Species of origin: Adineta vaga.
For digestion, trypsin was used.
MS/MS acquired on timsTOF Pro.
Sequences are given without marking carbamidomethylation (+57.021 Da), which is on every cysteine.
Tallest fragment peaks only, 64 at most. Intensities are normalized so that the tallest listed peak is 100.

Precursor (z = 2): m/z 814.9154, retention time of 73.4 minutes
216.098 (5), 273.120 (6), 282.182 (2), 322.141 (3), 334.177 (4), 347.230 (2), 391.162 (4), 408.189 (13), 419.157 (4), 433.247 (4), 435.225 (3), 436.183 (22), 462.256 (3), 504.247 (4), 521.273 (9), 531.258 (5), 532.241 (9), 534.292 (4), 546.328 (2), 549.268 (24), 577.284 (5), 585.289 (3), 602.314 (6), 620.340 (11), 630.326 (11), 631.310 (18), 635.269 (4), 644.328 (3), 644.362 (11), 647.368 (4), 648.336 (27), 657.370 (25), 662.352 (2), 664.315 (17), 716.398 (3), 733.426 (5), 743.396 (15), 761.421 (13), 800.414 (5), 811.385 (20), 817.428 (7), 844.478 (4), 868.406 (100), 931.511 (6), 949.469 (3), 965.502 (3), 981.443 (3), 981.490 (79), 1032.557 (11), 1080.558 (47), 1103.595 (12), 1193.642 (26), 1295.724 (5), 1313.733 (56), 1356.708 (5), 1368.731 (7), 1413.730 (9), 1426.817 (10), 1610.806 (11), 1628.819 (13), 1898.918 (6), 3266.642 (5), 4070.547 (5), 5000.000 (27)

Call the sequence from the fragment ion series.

Taking the precursor at m/z 814.9154 with its charge of 2+, we get a neutral mass of 1627.816 Da.

Start at 19.018 (water plus a proton) and follow the y series from the C-terminus:
y 347.230: +328.212 = residues not identified by this step
y 462.256: +115.026 = D
y 577.284: +115.028 = D
y 664.315: +87.031 = S
y 811.385: +147.070 = F
y 868.406: +57.021 = G
y 981.490: +113.084 = L/I
y 1080.558: +99.068 = V
y 1193.642: +113.084 = L/I
y 1356.708: +163.066 = Y
y 1413.730: +57.022 = G
What is left from the last y ion to MH+: 215.09 = maybe N + T, or Q + S; order not shown

Start at 1.007 (a proton) and follow the b series from the N-terminus:
b2 216.098: +215.091 = maybe N + T, or Q + S; order not shown
b3 273.120: +57.022 = G
b4 436.183: +163.063 = Y
b5 549.268: +113.085 = L/I
b6 648.336: +99.068 = V
b7 761.421: +113.085 = L/I

Putting the steps together: (215.091 Da)GYLVLGFSDD(328.212 Da). This is not a full sequence. I and L are not distinguished.

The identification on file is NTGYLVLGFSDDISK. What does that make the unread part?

NT accounts for the 215.091 gap (calc. 215.091).
ISK accounts for the 328.212 gap (calc. 328.211).
The peptide's calculated mass is 1627.809 Da.

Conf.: 99%
Ions assigned: 347.230 [y3]; 462.256 [y4]; 577.284 [y5]; 664.315 [y6]; 811.385 [y7]; 868.406 [y8]; 981.490 [y9]; 1080.558 [y10]; 1193.642 [y11]; 1356.708 [y12]; 1413.730 [y13]; 216.098 [b2]; 273.120 [b3]; 436.183 [b4]; 549.268 [b5]; 648.336 [b6]; 761.421 [b7]; 419.157 [b4-NH3]; 531.258 [b5-H2O]; 532.241 [b5-NH3]; 630.326 [b6-H2O]; 631.310 [b6-NH3]; 408.189 [a4]; 521.273 [a5]; 620.340 [a6]; 733.426 [a7]; 1628.819 [prec]; 322.141 [internal-TGY]; 334.177 [internal-GYL]; 433.247 [internal-GYLV]; 435.225 [internal-TGYL]